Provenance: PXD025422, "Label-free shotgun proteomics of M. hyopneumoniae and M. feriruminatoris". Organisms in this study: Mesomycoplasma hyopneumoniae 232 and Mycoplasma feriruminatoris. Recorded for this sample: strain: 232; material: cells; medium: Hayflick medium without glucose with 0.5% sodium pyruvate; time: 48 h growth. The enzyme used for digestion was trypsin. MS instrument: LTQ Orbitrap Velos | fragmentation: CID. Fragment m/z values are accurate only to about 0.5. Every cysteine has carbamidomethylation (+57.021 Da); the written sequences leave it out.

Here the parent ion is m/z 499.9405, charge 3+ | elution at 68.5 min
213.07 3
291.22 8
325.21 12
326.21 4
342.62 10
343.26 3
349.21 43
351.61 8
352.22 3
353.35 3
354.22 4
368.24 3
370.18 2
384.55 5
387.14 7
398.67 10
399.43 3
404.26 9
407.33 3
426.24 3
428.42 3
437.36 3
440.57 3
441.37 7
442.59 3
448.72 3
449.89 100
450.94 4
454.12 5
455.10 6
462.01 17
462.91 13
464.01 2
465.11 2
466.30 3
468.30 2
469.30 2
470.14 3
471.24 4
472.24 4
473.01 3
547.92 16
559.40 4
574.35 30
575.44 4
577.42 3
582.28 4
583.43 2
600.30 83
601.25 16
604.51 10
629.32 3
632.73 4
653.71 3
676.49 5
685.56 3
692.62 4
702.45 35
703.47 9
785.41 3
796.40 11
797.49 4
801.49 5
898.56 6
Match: HSFEVPVQAVIGSK [99%]
Molecular formula: C68H108N18O20 | Intensity explained: 70% | Backbone bonds with an ion: 7 of 13 | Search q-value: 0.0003 | Protein: Elongation factor 4 (lepA, Q9ZHZ8) | Location: 521-534 | Species: Mesomycoplasma hyopneumoniae | Observed mass: 1496.800 Da
Annotation: [(449.89, "y9^2"), (600.30, "b5"), (349.21, "b6^2"), (702.45, "y7"), (574.35, "y6"), (601.25, "b5 M+1"), (547.92, "b10^2"), (796.40, "b7"), (398.67, "b7^2"), (604.51, "b11^2"), (342.62, "y7-H2O^2"), (404.26, "y4"), (703.47, "y7 M+1"), (291.22, "y3"), (898.56, "y9"), (676.49, "b13^2"), (801.49, "y8"), (575.44, "y6 M+1"), (354.22, "b3-H2O"), (582.28, "b5-H2O"), (797.49, "b7 M+1")]